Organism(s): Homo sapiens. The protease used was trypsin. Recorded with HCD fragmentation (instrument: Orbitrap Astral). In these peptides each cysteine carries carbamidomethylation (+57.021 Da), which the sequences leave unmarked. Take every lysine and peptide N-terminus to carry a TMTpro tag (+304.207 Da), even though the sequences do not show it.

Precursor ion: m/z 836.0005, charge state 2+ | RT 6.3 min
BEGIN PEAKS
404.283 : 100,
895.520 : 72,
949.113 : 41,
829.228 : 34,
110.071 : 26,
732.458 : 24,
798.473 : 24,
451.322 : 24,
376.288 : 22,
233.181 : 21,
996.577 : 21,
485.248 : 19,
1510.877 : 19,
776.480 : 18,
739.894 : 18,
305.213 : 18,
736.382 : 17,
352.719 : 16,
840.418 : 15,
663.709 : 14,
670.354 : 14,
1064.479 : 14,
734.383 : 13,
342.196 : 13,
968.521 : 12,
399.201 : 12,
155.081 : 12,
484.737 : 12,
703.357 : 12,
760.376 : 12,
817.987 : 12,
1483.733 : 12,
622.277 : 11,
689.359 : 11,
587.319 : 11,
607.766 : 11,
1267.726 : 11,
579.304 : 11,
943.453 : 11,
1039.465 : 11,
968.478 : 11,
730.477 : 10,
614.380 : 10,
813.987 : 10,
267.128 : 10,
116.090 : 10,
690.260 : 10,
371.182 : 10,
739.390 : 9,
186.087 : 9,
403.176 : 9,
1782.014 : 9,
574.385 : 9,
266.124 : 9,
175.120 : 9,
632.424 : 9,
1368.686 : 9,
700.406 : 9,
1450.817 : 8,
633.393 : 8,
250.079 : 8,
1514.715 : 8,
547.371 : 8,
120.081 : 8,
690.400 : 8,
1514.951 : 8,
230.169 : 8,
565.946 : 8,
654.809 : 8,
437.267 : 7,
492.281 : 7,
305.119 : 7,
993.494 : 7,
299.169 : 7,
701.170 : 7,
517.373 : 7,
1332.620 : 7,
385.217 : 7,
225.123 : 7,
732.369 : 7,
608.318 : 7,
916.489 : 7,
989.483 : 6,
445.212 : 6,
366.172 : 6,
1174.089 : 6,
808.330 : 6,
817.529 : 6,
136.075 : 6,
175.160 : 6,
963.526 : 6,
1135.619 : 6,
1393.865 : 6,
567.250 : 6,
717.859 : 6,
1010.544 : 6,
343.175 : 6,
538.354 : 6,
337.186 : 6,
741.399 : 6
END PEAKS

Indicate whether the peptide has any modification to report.
No reportable modification.

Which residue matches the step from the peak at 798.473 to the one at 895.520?
With a residue mass of 97.053, proline (P) matches the gap of 97.047.

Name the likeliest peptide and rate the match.
VLGTTPPSYK
Posterior probability: 99%

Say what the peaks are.
* 136.08 = immonium Y
* 305.21 = whole tag
* 376.29 = a1
* 404.28 = b1
* 445.21 = internal-PPSY
* 451.32 = y1
* 517.37 = b2
* 574.39 = b3
* 614.38 = y2
* 776.48 = b5
* 798.47 = y4
* 895.52 = y5
* 996.58 = y6
* 1267.73 = y9

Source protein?
Hyaluronan and proteoglycan link protein 2 (HAPLN2, Q9GZV7), residues 58 to 67.

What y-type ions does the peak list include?
y1, y2, y4, y5, y6 and y9.

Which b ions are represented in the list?
b1, b2, b3 and b5.